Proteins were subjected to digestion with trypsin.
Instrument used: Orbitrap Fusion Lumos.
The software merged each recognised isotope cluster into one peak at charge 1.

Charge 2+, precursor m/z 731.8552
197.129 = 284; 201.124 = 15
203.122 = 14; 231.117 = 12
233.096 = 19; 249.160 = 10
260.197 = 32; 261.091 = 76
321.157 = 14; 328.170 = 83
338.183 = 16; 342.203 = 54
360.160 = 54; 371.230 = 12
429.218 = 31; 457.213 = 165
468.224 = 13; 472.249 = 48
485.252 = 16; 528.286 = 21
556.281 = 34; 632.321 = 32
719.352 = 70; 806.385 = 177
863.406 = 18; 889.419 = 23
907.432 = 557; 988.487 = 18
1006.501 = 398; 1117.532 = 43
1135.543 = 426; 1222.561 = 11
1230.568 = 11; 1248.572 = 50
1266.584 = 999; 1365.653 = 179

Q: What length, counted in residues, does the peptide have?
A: Number of residues: 12.

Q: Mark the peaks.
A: 197.129 = b2+, 201.124 = int. VT, 203.122 = int. VM-CO, 231.117 = int. VM, 233.096 = int. ME-CO, 261.091 = int. ME, 321.157 = y2-NH3+, 328.170 = b3+, 338.183 = y2+, 360.160 = int. VME, 429.218 = a4+, 457.213 = b4+, 468.224 = y3-NH3+, 485.252 = y3+, 528.286 = a5+, 556.281 = b5+, 632.321 = y4+, 719.352 = y5+, 806.385 = y6+, 889.419 = y7-H2O+, 907.432 = y7+, 988.487 = y8-H2O+, 1006.501 = y8+, 1117.532 = y9-H2O+, 1135.543 = y9+, 1248.572 = y10-H2O+, 1266.584 = y10+, 1365.653 = y11+

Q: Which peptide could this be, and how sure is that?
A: PVMEVTSSFFYR (99%)